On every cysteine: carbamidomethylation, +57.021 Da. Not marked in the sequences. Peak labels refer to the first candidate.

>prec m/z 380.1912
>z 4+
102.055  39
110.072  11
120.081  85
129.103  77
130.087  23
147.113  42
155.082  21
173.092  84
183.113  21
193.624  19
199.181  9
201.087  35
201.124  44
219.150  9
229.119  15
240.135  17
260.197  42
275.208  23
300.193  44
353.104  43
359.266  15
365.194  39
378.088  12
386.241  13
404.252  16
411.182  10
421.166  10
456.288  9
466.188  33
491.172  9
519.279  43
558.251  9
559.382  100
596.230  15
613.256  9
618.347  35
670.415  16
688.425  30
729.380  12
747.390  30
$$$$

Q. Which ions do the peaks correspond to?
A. 147.113 y1 +K; 275.208 y2 +K; 404.252 y3 +E; 519.279 y4 +D; 618.347 y5 +V; 747.390 y6 +E; 129.103 y1-H2O; 130.087 y1-NH3; 386.241 y3-H2O; 193.624 y3-H2O++; 729.380 y6-H2O; 365.194 y6-H2O++; 411.182 internal CHI; 558.251 internal CHIF; 102.055 imm(E); 110.072 imm(H); 120.081 imm(F)

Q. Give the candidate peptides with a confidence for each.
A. NCHIFVEVDEKK
Posterior probability: 0.99
Also possible: none

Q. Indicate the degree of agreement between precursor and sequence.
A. The computed m/z is 380.1909; the error is therefore +0.8 ppm.

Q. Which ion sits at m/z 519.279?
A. m/z 519.279 is labelled y4, which refers to the last 4 residues (DEKK), charge 1+.